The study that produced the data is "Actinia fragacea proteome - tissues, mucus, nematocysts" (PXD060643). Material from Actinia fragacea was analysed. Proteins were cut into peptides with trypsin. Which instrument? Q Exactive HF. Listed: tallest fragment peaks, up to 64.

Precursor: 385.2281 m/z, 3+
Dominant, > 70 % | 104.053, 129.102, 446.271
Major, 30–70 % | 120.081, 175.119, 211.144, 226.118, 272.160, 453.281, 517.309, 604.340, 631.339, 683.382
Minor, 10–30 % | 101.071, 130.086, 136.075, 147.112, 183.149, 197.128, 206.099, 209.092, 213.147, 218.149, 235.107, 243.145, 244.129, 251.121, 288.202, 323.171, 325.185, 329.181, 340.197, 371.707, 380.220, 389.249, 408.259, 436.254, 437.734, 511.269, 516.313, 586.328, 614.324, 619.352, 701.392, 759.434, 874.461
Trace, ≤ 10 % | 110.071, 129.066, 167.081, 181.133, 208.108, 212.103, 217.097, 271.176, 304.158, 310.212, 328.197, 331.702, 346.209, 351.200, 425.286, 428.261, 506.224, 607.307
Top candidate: KNPLPSAGTLR 0.99
Modified residues: none
Formula: C50H88N16O15
Mass error: +0.8 ppm
Matched intensity: 41%
Bond coverage: 9 of 10
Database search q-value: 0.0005
Observed mass: 1152.662 Da
Order not shown by the fragments: K1-N2
What each peak is: 175.119 (y1); 226.118 (b2-17); 243.145 (b2); 271.176 (y2-17); 272.160 (int GTL); 288.202 (y2); 323.171 (b3-17); 325.185 (int NPL); 340.197 (b3); 351.200 (y7^2); 389.249 (y3); 425.286 (a4); 428.261 (y4-18); 436.254 (b4-17); 446.271 (y4); 453.281 (b4); 517.309 (y5); 586.328 (y6-18); 604.340 (y6); 619.352 (b6-18); 683.382 (y7-18); 701.392 (y7)